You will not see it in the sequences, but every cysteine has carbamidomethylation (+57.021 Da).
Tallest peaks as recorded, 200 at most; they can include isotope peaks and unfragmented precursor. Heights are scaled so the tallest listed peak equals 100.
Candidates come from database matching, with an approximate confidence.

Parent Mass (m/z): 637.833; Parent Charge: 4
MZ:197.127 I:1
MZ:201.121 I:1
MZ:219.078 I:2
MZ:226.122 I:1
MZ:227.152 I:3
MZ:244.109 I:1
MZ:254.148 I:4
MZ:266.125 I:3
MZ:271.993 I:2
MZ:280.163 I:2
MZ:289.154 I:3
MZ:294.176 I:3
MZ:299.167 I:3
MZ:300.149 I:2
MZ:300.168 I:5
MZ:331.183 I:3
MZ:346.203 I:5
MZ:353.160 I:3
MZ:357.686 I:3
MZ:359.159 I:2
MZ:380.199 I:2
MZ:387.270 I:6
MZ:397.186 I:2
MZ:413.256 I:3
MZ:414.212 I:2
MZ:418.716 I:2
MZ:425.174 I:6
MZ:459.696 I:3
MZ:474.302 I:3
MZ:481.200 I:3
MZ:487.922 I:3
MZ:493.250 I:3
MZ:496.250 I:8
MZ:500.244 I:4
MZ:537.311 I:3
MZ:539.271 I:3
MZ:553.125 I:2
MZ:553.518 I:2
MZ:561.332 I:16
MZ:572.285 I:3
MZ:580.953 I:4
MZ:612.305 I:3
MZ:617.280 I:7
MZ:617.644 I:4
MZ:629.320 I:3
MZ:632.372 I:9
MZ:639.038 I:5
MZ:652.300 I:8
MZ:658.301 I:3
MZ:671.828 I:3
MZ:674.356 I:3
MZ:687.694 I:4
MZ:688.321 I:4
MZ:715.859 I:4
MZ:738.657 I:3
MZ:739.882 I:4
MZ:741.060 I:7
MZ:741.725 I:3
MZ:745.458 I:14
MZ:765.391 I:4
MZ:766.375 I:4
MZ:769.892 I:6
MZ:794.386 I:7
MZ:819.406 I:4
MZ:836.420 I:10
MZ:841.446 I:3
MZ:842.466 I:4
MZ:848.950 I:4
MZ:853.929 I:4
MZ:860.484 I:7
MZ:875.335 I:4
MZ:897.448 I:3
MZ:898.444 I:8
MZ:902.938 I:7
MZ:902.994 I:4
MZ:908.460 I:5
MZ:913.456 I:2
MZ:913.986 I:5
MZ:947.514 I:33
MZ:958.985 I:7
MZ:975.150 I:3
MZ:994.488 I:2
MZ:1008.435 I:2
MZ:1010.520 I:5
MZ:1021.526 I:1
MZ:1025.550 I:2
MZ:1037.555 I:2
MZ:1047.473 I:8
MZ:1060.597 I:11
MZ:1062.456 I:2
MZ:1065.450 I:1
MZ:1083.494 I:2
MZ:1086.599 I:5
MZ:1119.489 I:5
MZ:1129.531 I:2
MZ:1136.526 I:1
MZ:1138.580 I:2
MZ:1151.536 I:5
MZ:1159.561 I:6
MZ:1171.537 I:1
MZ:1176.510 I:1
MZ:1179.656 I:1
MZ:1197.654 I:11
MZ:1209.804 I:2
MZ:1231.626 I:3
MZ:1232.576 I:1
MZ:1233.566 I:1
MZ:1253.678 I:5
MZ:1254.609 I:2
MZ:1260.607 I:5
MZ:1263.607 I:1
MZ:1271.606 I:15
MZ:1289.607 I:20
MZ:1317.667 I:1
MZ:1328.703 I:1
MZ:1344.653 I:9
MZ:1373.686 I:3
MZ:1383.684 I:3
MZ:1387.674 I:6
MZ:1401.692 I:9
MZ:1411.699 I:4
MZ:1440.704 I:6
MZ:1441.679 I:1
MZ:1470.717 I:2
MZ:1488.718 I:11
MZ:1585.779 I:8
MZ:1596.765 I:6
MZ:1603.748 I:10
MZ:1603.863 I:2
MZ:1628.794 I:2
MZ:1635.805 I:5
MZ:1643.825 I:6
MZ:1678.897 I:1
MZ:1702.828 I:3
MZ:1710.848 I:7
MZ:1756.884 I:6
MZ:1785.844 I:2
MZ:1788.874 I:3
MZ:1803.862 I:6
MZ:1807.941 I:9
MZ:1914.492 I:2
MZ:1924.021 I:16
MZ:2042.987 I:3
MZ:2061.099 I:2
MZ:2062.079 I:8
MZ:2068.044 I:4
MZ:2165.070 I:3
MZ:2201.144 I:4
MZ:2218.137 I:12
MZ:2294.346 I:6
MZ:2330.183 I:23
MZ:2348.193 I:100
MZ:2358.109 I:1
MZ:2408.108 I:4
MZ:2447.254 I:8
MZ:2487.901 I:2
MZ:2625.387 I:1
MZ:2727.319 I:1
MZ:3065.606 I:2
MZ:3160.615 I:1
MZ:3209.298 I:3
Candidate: TVESAHVQLAWEHISDLASSVLR, probability 0.99
PTMs: none
Chemical formula: C112H178N32O36
Theoretical neutral mass: 2547.3082 Da
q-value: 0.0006
Protein match: Aromatic-L-amino-acid decarboxylase (Ddc, O88533)
Species: Mus musculus
Neutral mass: 2547.303 Da
Residues the ladder does not order: E3-A5, V7-Q8, L9-E12, V21-R23
Assigned peaks: 387.27 (y3), 474.30 (y4), 561.33 (y5), 632.37 (y6), 745.46 (y7), 860.48 (y8), 947.51 (y9), 1060.60 (y10), 1197.65 (y11), 848.95 (y15²⁺), 1924.02 (y17), 2061.10 (y18), 687.69 (y18³⁺), 2348.19 (y21), 2447.25 (y22), 201.12 (b2), 1488.72 (b13), 1803.86 (b16), 958.99 (b17²⁺), 994.49 (b18²⁺), 842.47 (y8-H2O), 1179.66 (y11-H2O), 1678.90 (y15-H2O), 1807.94 (y16-NH3), 2201.14 (y20-H2O), 2330.18 (y21-H2O), 1470.72 (b13-H2O), 1785.84 (b16-H2O), 425.17 (ESAH internal)

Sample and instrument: The analysed material came from Mus musculus. Recorded for this sample: treatment: proximity-dependent biotinylation of Lima1 interactors; extract: anti-biotin antibody enrichment of biotinylated peptides. Digest: trypsin. Acquisition was done on timsTOF Pro. The peak lists were processed by MaxQuant, which moves fragments of known charge to their 1+ m/z.